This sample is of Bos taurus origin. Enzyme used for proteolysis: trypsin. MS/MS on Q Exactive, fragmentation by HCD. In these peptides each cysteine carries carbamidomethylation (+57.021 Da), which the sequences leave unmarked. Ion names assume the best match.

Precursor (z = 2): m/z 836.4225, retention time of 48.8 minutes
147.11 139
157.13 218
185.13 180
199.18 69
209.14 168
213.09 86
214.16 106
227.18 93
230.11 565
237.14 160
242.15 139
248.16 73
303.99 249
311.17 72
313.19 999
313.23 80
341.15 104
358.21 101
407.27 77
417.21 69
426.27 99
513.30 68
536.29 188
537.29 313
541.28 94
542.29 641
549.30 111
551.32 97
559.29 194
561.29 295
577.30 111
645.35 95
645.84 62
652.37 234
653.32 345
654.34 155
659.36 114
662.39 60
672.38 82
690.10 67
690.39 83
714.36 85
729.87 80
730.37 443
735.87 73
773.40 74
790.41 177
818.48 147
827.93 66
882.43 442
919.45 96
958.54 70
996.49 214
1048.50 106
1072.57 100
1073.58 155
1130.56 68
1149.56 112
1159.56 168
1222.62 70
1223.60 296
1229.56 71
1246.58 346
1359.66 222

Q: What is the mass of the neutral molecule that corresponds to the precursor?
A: The m/z less the proton mass (1.00728), all multiplied by 2, is 1670.830 Da.

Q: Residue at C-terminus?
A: Residue: asparagine (N).

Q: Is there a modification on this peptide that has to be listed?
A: No, there is none to report.

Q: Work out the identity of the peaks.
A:
ion	m/z
a(2)	157.13
b(2)	185.13
y(2)-NH3	213.09
int. IQ-CO	214.16
y(2)	230.11
int. IQ	242.15
b(3)	313.19
int. PDQ	341.15
y(3)	358.21
b(4)	426.27
b(5)	513.30
y(5)	542.29
y(6)-NH3	653.32
b(7)-NH3	773.40
b(7)	790.41
y(8)	882.43
y(9)	996.49
b(10)	1130.56
y(10)	1159.56
y(11)-NH3	1229.56
y(11)	1246.58
y(12)	1359.66

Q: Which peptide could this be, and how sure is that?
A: AIQISYNPDQPSKPN (confidence 0.99)